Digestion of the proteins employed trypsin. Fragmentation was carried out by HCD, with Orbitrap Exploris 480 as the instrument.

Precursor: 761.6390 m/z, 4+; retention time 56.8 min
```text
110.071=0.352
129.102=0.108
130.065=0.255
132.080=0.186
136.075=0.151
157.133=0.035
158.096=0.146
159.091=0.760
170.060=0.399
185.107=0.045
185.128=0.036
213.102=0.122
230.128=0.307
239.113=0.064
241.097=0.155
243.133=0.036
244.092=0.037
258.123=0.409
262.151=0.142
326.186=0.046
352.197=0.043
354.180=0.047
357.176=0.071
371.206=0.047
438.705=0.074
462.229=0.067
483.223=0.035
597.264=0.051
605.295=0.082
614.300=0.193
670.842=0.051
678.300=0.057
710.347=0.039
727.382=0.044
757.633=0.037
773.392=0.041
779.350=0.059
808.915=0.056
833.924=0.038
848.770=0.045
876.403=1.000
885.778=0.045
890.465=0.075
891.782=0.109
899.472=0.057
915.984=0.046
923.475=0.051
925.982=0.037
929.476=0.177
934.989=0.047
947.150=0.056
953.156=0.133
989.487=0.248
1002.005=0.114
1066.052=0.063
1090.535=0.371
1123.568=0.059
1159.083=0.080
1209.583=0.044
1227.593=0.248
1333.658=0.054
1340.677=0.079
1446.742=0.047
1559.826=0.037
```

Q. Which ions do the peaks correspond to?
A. y8 = 876.403, imm(W) = 159.091, b2 = 258.123, y10 = 1090.535, imm(H) = 110.071, a2 = 230.128, y9 = 989.487, y11 = 1227.593, y25(3+) = 929.476, imm(Y) = 136.075, y2 = 262.151, y26(3+) = 953.156, y18(2+) = 1002.005, y24(3+) = 891.782, y11-H2O(2+) = 605.295, y21(2+) = 1159.083, y12 = 1340.677, y8(2+) = 438.705, IEN internal = 357.176, y4 = 462.229, HT internal = 239.113, y19(2+) = 1066.052, y7 = 779.350, y20(2+) = 1123.568, y6 = 678.300, y14(2+) = 808.915, y12(2+) = 670.842, b5-NH3 = 597.264, b3 = 371.206, y16(2+) = 915.984, y23(3+) = 848.770, y11-H2O = 1209.583, b6 = 727.382, IHT internal = 352.197, b6-NH3 = 710.347, EN internal = 244.092, IE internal = 243.133, AI internal = 185.128, AI-CO internal = 157.133

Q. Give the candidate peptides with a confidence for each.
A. {"WAIENLADKGDTLYIIHTLPTSEAESR": "very high"}